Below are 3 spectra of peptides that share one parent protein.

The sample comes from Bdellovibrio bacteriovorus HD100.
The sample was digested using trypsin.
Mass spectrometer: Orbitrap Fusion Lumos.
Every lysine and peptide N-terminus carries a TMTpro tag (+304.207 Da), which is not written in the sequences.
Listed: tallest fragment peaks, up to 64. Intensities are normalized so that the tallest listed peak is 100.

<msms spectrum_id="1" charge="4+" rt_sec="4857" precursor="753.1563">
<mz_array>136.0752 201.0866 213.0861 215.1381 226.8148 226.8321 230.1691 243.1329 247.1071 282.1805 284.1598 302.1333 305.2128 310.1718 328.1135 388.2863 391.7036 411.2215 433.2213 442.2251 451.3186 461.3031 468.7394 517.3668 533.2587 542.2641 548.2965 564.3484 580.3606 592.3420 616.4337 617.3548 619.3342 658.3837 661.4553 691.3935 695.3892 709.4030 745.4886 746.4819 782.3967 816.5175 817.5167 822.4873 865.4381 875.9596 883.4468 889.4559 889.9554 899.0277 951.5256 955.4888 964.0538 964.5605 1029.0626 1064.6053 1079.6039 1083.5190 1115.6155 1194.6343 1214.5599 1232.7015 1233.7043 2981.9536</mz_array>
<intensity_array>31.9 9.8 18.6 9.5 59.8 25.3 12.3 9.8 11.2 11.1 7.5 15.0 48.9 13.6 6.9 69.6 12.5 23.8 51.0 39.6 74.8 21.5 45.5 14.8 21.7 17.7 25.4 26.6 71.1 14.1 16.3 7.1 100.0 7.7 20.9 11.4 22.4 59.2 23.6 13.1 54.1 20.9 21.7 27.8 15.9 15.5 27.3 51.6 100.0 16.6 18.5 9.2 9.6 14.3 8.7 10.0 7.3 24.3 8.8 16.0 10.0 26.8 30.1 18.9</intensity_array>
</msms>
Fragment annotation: 451.32 y1, 580.36 y2, 709.40 y3, 822.49 y4, 951.53 y5, 1064.61 y6, 1232.70 y8, 964.05 y11²⁺, 548.30 b2, 619.33 b3, 782.40 b4, 883.45 b5, 1083.52 b7, 1214.56 b8, 889.46 b10²⁺, 691.39 y3-H2O, 865.44 b5-H2O, 282.18 int(PAL), 302.13 int(TAE), 411.22 int(PALE), 695.39 int(MMK), 136.08 immonium Y, 305.21 whole tag, 889.96 b10²⁺ 13C, 964.56 y11²⁺ 13C, 1233.70 y8 13C
Hits:
1. ENAYTAEMMKPALELEEK - firm, 99%

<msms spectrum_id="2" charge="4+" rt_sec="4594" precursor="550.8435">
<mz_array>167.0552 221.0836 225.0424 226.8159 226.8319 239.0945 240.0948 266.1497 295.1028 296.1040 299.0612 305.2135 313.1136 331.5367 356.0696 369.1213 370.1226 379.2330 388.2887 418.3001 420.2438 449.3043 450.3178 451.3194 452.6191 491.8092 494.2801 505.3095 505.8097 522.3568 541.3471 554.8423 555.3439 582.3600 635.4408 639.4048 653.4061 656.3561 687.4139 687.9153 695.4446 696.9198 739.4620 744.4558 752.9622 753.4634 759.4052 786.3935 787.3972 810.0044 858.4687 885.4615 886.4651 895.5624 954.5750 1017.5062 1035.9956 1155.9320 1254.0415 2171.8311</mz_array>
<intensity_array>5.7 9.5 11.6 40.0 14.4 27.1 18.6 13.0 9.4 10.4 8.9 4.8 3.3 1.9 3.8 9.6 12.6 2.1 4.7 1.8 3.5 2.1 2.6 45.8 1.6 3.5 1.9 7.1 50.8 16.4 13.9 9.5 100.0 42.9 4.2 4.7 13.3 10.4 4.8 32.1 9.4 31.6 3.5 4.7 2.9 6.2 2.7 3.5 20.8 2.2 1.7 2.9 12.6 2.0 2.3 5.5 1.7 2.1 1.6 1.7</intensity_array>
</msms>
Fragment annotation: 451.32 y1, 582.36 y2, 695.44 y3, 895.56 y5, 420.24 b1, 505.81 b4²⁺, 555.34 b5²⁺, 653.41 b7²⁺, 696.92 b8²⁺, 753.46 b9²⁺, 810.00 b10²⁺, 687.92 b8-H2O²⁺, 744.46 b9-H2O²⁺, 305.21 whole tag
Hits:
1. DGTKVPVSLIMK - firm, 99%

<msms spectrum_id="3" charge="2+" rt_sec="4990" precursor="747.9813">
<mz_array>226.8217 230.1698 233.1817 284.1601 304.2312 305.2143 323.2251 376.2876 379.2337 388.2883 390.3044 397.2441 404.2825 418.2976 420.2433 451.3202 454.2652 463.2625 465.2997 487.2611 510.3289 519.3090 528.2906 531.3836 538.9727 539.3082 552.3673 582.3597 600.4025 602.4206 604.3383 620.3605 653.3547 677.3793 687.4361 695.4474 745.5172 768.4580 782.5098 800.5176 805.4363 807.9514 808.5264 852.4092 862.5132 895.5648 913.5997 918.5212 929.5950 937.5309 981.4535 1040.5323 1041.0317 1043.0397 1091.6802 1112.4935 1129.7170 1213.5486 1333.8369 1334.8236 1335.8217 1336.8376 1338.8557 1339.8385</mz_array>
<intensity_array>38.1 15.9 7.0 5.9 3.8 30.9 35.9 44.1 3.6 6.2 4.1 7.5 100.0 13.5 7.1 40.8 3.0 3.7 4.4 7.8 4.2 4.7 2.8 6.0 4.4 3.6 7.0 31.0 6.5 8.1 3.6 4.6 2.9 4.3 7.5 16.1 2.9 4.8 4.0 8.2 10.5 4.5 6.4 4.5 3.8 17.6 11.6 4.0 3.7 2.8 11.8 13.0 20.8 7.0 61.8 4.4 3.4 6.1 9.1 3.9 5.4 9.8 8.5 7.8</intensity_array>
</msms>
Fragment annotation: 451.32 y1, 582.36 y2, 695.45 y3, 808.53 y4, 895.56 y5, 1091.68 y7, 404.28 b1, 600.40 b3, 687.44 b4, 800.52 b5, 913.60 b6, 782.51 b5-H2O, 376.29 a1, 284.16 int(PVS), 397.24 int(PVSL), 510.33 int(PVSLI), 305.21 whole tag
Hits:
1. VPVSLIMK - firm, 99%

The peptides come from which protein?
PtrB protein (ptrB, Q6MII2).

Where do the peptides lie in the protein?
ENAYTAEMMKPALELEEK (62-79), DGTKVPVSLIMK (442-453), VPVSLIMK (446-453).

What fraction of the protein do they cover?
30 of its 697 residues (4%).